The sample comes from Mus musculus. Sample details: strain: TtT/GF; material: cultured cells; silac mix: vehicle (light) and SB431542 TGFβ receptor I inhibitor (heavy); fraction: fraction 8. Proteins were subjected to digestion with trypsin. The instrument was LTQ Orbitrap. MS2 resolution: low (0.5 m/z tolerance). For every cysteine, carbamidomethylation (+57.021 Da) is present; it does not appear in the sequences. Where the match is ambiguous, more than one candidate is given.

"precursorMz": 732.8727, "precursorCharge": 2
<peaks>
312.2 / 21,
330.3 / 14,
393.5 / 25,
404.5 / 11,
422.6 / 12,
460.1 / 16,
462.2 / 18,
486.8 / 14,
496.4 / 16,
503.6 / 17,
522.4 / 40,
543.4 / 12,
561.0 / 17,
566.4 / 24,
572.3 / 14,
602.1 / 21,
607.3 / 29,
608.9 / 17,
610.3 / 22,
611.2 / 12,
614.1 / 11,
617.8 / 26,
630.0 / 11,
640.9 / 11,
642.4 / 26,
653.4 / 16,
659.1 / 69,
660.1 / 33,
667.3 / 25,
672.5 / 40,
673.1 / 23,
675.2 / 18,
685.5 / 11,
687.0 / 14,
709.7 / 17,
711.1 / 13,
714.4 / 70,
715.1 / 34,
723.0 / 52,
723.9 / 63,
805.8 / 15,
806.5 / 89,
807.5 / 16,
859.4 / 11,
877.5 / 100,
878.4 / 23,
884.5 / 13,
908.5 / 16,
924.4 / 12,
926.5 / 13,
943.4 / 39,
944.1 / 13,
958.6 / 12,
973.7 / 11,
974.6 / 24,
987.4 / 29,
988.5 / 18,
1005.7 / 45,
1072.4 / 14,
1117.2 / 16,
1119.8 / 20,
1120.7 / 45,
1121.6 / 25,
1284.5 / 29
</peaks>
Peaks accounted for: 393.5 y3, 522.4 y4, 806.5 y6, 877.5 y7, 1005.7 y8, 503.6 y8^2, 1120.7 y9, 561.0 y9^2, 460.1 b4, 943.4 b8, 1072.4 b9, 926.5 b8-NH3, 642.4 b6-NH3 or y5-NH3, 723.9 precursor-H2O^2, 807.5 y6 M+1, 878.4 y7 M+1, 1121.6 y9 M+1
Best match: MNVDQAFHELVR[Label:13C(6)] - firm, 99%
Modifications: a heavy SILAC label on R12; Elemental formula: C57[13C]6H99N19O19S; Intensity explained: 38%; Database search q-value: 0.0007; Protein: Ras-related protein R-Ras2 (Rras2, P62071); Species: Mus musculus; Precursor neutral mass: 1463.731 Da; Order not shown by the fragments: M1-V3, F7-H8, L10-R12